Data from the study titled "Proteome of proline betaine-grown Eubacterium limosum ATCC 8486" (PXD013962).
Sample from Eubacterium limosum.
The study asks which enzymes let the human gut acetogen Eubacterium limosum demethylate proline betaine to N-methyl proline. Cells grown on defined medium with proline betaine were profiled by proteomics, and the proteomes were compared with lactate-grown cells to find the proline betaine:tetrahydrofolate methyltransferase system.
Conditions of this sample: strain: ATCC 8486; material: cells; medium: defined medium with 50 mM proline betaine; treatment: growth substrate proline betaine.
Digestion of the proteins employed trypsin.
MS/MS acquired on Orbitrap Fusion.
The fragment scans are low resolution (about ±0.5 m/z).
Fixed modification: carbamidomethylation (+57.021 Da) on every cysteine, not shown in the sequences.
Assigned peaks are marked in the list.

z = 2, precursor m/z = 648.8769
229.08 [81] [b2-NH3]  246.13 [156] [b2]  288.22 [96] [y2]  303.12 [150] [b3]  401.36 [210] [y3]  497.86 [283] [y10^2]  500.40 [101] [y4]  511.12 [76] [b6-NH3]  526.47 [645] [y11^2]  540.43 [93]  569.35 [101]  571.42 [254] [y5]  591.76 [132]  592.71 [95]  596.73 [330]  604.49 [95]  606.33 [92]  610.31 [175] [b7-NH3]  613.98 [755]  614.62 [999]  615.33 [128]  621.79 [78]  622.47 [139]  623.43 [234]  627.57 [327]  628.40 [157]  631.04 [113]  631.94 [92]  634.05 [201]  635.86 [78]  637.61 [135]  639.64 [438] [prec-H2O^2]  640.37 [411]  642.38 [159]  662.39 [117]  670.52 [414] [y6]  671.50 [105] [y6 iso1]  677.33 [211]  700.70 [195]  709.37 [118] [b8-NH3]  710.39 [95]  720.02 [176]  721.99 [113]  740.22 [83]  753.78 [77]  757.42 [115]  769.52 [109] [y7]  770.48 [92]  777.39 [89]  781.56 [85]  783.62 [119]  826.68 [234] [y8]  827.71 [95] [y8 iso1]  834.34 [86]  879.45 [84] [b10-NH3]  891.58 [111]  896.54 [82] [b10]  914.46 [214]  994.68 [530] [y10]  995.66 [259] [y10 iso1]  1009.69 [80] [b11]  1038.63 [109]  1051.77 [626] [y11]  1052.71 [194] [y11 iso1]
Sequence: NMGPAGVVAVIIR
Estimated confidence: confident
Close rivals: n/a
Formula: C57H101N17O15S
Monoisotopic mass: 1295.7384 Da
Precursor mass error: +0.7 ppm
Cleavages seen: 9 of 12